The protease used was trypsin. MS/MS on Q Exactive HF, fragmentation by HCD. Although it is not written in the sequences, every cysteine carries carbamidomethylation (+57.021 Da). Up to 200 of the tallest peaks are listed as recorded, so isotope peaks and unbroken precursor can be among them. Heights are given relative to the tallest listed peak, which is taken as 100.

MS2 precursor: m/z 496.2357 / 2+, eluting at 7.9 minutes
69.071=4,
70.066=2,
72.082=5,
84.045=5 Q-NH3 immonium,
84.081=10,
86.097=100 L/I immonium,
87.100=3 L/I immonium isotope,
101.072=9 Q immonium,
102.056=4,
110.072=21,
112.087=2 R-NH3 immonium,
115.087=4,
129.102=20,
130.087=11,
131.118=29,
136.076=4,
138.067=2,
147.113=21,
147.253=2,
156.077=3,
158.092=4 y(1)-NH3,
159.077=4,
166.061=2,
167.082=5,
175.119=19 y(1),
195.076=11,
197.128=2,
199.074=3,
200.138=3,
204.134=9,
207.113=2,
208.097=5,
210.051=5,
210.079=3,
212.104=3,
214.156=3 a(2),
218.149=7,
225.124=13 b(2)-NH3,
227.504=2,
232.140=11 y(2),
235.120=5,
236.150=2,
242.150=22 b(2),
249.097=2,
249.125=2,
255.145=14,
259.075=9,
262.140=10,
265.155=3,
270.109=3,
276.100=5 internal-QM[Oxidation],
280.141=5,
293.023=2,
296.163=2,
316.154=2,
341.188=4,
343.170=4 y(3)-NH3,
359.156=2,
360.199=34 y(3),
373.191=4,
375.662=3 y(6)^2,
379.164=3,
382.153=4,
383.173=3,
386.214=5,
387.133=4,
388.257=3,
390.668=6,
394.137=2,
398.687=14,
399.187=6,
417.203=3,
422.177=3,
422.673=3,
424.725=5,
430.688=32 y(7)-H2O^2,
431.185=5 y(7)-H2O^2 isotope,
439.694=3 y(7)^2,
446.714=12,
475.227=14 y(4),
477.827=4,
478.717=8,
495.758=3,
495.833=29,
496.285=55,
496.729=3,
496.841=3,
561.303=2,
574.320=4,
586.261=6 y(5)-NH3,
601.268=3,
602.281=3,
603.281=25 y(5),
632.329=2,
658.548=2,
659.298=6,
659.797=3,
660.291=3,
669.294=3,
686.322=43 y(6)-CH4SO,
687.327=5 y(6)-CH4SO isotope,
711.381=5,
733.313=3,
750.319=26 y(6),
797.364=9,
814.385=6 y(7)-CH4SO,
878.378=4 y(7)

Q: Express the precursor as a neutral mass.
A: The value is 990.457 Da, the product of (m/z − 1.00728) and 2.

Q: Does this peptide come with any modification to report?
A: Yes. What should be reported: oxidation on M3.

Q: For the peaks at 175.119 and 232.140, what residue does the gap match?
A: The gap amounts to 57.021; the matching residue is glycine (G) at residue mass 57.021.

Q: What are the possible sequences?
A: IQM[Oxidation]QDQGR
How sure: 0.99

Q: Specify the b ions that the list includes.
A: b2.